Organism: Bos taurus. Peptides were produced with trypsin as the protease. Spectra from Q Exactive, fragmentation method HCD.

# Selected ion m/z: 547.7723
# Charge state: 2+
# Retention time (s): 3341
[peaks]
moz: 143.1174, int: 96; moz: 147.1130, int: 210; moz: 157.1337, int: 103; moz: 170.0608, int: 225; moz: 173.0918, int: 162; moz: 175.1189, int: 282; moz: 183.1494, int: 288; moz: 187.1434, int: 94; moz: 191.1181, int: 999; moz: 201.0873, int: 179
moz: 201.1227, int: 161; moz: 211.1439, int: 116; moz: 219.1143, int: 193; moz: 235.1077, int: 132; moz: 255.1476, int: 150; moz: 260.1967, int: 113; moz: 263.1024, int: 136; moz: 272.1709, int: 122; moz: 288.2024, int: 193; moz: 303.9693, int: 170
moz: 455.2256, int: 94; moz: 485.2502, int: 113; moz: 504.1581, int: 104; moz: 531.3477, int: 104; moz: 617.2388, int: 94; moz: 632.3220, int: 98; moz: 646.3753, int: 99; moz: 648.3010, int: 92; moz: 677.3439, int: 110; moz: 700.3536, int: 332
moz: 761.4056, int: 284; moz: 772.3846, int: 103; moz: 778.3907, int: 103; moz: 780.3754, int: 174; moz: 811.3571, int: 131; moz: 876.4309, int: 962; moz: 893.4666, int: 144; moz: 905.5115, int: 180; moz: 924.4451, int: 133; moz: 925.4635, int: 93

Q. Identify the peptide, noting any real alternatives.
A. AFDDDSALLK [0.99]

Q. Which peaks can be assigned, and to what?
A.
  147.1130 y1
  260.1967 y2
  531.3477 y5
  646.3753 y6
  761.4056 y7
  876.4309 y8
  219.1143 b2
  191.1181 a2